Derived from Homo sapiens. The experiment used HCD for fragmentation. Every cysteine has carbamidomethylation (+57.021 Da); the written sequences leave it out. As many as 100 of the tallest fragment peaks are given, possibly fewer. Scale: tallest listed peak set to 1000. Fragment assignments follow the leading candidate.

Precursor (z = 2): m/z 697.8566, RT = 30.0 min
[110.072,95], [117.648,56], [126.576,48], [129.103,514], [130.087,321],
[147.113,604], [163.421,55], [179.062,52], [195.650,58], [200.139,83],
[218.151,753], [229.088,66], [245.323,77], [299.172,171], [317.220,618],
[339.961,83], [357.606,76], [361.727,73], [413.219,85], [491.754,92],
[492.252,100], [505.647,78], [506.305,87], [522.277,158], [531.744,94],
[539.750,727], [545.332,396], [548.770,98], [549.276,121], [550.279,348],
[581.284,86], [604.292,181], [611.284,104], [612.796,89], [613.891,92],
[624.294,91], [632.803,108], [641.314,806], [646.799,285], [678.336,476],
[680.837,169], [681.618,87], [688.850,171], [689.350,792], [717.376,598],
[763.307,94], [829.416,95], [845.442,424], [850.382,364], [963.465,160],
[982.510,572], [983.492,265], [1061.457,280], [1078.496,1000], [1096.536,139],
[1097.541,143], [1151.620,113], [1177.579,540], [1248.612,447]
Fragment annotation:
| m/z | ion |
|---|---|
| 147.113 | y1 |
| 218.151 | y2 |
| 317.220 | y3 |
| 545.332 | y5 |
| 717.376 | y7 |
| 845.442 | y8 |
| 982.510 | y9 |
| 491.754 | y9++ |
| 1096.536 | y10 |
| 548.770 | y10++ |
| 612.796 | y11++ |
| 641.314 | y12++ |
| 299.172 | b3 |
| 413.219 | b4 |
| 550.279 | b5 |
| 678.336 | b6 |
| 850.382 | b8 |
| 963.465 | b9 |
| 1078.496 | b10 |
| 539.750 | b10++ |
| 1177.579 | b11 |
| 1248.612 | b12 |
| 129.103 | y1-H2O |
| 130.087 | y1-NH3 |
| 200.139 | y2-H2O |
| 604.292 | y11-NH3++ |
| 632.803 | y12-NH3++ |
| 1061.457 | b10-NH3 |
| 522.277 | a5 |
| 688.850 | parent-H2O++ |
| 689.350 | parent-NH3++ |
| 110.072 | imm H |
| 492.252 | y9++ isotope |
| 549.276 | y10++ isotope |
| 1097.541 | y10 isotope |
Interpretation: IGQNHQGDLDVAK - near certain
PTMs: none
Formula: C58H95N19O21
Theoretical neutral mass: 1393.6950 Da
Precursor error: +2.6 ppm
Bonds covered: 11 of 12
Protein match: N-acetylneuraminate-9-phosphate synthase (NANS, Q9NR45)
Location: 25-37
Organism: Homo sapiens
Order not shown by the fragments: G7-D8